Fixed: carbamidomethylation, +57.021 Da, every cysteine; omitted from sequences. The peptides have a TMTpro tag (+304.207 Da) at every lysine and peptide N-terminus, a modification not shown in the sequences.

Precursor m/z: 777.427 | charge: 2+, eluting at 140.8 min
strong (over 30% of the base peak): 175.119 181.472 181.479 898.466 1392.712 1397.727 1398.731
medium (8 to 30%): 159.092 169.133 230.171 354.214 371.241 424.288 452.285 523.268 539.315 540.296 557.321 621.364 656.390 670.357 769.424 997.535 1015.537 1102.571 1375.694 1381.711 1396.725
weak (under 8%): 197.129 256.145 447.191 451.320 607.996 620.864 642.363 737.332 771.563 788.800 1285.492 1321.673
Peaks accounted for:
175.119 → y1
371.241 → y3
557.321 → y4
656.390 → y5
1015.537 → y8
1102.571 → y9
452.285 → b1
539.315 → b2
670.357 → b3
769.424 → b4
898.466 → b5
997.535 → b6
354.214 → y3-NH3
540.296 → y4-NH3
424.288 → a1
642.363 → a3
169.133 → internal PV-CO
197.129 → internal PV
447.191 → internal SMVQ(+0.98)
159.092 → W immonium
Candidate peptides: {"FSMVQ(+0.98)VWPVR": "99%"}
Elemental formula: C67[13C]7H113N15[15N]2O17S
Calculated monoisotopic mass: 1552.8397 Da
Matched intensity: 44%
Bonds covered: 8 of 9
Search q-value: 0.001
From protein: V-type proton ATPase catalytic subunit A (Atp6v1a, P50516)
Species: Mus musculus
Observed mass: 1552.839 Da

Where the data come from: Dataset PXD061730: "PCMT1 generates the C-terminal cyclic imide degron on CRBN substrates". Species listed for the study: Homo sapiens and Mus musculus. The sample: run type: fraction series; material: hippocampus; tmt channels: wild type and Crbn knockout mice (4 each); fraction: 7. The peptides come from proteins digested with trypsin. Instrument and fragmentation method: Orbitrap Eclipse, HCD.